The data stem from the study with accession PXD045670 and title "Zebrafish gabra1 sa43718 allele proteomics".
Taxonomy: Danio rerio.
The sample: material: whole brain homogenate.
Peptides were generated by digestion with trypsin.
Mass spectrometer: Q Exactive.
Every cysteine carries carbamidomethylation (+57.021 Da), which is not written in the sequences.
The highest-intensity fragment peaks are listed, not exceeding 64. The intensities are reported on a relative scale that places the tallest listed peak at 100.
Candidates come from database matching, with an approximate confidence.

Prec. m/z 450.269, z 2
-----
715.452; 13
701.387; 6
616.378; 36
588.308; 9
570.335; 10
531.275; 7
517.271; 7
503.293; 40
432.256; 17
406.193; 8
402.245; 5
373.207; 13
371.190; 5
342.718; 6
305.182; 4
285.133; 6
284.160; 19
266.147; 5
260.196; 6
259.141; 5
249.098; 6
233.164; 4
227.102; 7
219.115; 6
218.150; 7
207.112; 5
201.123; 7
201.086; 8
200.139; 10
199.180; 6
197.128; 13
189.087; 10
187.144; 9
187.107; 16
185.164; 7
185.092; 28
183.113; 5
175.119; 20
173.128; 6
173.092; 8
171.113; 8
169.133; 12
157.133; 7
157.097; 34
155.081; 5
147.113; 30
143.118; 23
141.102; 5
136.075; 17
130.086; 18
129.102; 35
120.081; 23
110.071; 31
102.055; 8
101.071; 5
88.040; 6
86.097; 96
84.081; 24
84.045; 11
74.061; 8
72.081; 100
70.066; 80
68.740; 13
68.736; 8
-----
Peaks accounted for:
- 70.066: P immonium
- 72.081: V immonium
- 74.061: T immonium
- 86.097: L/I immonium
- 157.097: a(2)
- 169.133: PV-CO internal
- 173.128: VT-CO internal
- 175.119: y(1)
- 183.113: VT-H2O internal
- 185.092: b(2)
- 197.128: PV internal
- 201.123: VT internal
- 259.141: y(2)-NH3
- 266.147: b(3)-H2O
- 284.160: b(3)
- 432.256: y(4)
- 503.293: y(5)
- 616.378: y(6)
- 715.452: y(7)
Leading candidate: SPVIAGVTR
Confidence: 99%
Next best: n/a
Mods: none; Molecular formula: C39H70N12O12; Monoisotopic mass: 898.5236 Da; Intensity explained: 53%; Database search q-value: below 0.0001; From protein: Tubulin polymerization-promoting protein isoform X1 (tppp, A0AC58HI32); Residues: 192-200; Protein's organism: Danio rerio; Measured neutral mass: 898.523 Da; Order taken from the database: S1-P2, G6-T8